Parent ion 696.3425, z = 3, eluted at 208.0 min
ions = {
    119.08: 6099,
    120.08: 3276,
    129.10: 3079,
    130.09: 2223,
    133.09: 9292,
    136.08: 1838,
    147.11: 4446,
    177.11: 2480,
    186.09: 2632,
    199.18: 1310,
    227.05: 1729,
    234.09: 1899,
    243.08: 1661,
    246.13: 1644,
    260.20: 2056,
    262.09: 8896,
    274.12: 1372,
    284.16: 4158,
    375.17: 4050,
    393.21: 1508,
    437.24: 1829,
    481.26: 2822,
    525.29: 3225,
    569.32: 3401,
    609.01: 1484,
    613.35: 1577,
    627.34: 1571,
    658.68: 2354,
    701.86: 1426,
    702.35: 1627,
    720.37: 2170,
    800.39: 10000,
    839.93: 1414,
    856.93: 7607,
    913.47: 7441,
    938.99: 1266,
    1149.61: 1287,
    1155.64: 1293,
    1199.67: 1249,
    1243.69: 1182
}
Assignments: 120.08 -> imm F, 129.10 -> y1-H2O+, 130.09 -> y1-NH3+, 147.11 -> y1+, 234.09 -> a2+, 246.13 -> C(+57.02)L-CO internal, 260.20 -> y2+, 262.09 -> b2+, 274.12 -> C(+57.02)L internal, 375.17 -> b3+, 627.34 -> y11++, 720.37 -> y13++, 800.39 -> y14++, 856.93 -> y15++, 913.47 -> y16++
Top hit: TC(+57.02)LIC(+57.02)ADTFRAGAFDQLK
Assignment confidence: 90%
Next best: none in contention
Modifications: carbamidomethylation on C2 and carbamidomethylation on C5; Elemental formula: C90H143N25O28S2; Measured neutral mass: 2086.006 Da

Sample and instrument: The sample was taken from Homo sapiens. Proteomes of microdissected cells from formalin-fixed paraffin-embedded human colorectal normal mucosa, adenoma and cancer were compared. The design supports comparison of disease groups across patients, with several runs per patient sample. Sample details: material: colorectal tissue, microdissected cells (FFPE); clinical group: adenoma. The protease used was trypsin. The experiment used HCD for fragmentation.